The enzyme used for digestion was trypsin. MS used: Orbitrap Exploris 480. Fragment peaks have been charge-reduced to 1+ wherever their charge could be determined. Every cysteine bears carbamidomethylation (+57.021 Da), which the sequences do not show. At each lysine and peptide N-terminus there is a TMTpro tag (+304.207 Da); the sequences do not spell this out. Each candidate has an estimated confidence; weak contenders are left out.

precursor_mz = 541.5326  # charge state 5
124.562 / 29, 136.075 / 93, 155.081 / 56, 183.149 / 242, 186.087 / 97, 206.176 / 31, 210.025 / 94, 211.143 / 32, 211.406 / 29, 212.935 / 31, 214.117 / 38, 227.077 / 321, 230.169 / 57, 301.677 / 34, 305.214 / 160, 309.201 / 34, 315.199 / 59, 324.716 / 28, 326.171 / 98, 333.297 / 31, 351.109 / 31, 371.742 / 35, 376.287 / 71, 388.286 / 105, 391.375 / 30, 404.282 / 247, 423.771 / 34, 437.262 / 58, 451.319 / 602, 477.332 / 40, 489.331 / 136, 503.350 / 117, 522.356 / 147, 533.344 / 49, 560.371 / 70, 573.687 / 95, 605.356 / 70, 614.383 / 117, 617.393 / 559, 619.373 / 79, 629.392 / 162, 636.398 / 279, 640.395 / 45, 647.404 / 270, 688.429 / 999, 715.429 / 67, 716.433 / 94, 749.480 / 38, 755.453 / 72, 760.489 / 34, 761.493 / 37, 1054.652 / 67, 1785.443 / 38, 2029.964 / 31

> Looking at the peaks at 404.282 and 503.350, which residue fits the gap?
The residue matching the gap of 99.068 is valine (V), residue mass 99.068.

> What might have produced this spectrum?
VVNALGQPIDGKGPINAK (0.99)

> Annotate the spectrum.
m/z 155.081: internal GP
m/z 183.149: internal PI-CO
m/z 186.087: internal NA
m/z 211.143: internal PI
m/z 214.117: internal VN
m/z 305.214: whole tag
m/z 326.171: internal PID
m/z 376.287: a1
m/z 404.282: b1
m/z 423.771: y5^2
m/z 451.319: y1
m/z 503.350: b2
m/z 522.356: y2
m/z 605.356: internal DGK
m/z 617.393: b3
m/z 619.373: y3-NH3
m/z 636.398: y3
m/z 688.429: b4
m/z 749.480: y4

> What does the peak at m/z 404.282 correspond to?
What appears at m/z 404.282 is b1, namely the first residue (V), charge 1+.